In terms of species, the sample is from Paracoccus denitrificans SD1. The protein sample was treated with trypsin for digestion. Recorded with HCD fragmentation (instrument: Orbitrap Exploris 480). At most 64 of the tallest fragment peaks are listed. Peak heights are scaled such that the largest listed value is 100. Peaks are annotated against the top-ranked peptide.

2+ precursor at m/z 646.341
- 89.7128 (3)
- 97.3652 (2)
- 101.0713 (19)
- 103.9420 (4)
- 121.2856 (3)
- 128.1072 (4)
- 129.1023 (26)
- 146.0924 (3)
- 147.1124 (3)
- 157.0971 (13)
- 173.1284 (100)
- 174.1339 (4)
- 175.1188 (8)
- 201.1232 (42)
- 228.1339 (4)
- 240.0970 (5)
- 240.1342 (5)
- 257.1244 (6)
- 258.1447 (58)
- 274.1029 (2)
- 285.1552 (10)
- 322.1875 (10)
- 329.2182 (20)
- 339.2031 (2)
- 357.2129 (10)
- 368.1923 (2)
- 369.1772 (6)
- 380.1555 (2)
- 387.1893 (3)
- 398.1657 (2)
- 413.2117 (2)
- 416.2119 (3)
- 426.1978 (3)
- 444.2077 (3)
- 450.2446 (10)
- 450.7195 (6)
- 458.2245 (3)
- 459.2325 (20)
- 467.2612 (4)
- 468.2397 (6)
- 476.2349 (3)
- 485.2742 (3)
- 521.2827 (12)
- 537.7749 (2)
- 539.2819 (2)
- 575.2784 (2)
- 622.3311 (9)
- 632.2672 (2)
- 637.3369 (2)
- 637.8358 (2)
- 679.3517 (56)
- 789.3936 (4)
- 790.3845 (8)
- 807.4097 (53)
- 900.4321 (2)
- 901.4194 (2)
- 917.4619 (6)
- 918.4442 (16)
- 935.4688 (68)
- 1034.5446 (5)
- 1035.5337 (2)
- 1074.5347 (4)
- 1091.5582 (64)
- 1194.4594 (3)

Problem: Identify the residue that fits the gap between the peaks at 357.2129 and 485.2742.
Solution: The residue matching the gap of 128.0613 is glutamine (Q), residue mass 128.0586.

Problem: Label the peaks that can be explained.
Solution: 175.1188 -> y1 +R; 322.1875 -> y2 +F; 450.2446 -> y3 +Q; 521.2827 -> y4 +A; 622.3311 -> y5 +T; 679.3517 -> y6 +G; 807.4097 -> y7 +Q; 935.4688 -> y8 +Q; 468.2397 -> y8²⁺; 1034.5446 -> y9 +V; 1091.5582 -> y10 +G; 201.1232 -> b2 +TV; 258.1447 -> b3 +G; 357.2129 -> b4 +V; 485.2742 -> b5 +Q; 789.3936 -> y7-H2O; 790.3845 -> y7-NH3; 917.4619 -> y8-H2O; 918.4442 -> y8-NH3; 459.2325 -> y8-H2O²⁺; 1074.5347 -> y10-NH3; 537.7749 -> y10-NH3²⁺; 240.1342 -> b3-H2O; 339.2031 -> b4-H2O; 467.2612 -> b5-H2O; 173.1284 -> a2; 329.2182 -> a4; 637.3369 -> parent-H2O²⁺; 129.1023 -> internal VG-CO; 157.0971 -> internal VG; 228.1339 -> internal VQ; 257.1244 -> internal QQ; 285.1552 -> internal GVQ; 413.2117 -> internal GVQQ; 101.0713 -> imm Q; 174.1339 -> a2 M+1; 637.8358 -> parent-H2O²⁺ M+1

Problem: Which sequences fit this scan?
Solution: TVGVQQGTAQFR
Match probability: 0.99

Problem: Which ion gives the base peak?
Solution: The peak at m/z 173.1284 is assigned to a2, which represents the first 2 residues (TV), charge 1+, minus CO.